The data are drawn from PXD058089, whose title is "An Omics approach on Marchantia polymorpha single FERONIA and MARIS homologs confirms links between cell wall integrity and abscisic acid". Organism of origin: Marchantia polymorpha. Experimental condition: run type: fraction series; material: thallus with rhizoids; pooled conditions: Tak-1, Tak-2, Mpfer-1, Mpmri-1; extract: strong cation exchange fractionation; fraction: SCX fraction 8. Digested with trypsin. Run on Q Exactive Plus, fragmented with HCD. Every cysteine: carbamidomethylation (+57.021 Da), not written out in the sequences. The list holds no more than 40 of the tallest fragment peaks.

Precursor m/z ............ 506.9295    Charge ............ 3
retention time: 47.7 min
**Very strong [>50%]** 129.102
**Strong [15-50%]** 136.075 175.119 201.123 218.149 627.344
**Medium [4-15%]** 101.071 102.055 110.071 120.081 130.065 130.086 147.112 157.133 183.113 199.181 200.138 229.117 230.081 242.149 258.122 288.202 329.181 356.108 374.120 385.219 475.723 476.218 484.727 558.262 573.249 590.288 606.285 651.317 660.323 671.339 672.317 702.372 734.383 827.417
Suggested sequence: AKEEDVIKGW[Oxidation]EAK
Certainty: fair
Precursor neutral mass: 1517.767 Da
Peak assignments:
m/z 102.06: immonium E
m/z 129.10: y1-H2O+
m/z 130.09: y1-NH3+
m/z 147.11: y1+
m/z 183.11: b2-NH3+
m/z 200.14: b2+
m/z 201.12: y2-NH3+
m/z 218.15: y2+
m/z 329.18: b3+
m/z 356.11: int EED-H2O
m/z 374.12: int EED
m/z 573.25: b5+
m/z 606.29: y5+
m/z 651.32: b11++
m/z 660.32: y11++
m/z 672.32: b6+
m/z 734.38: y6+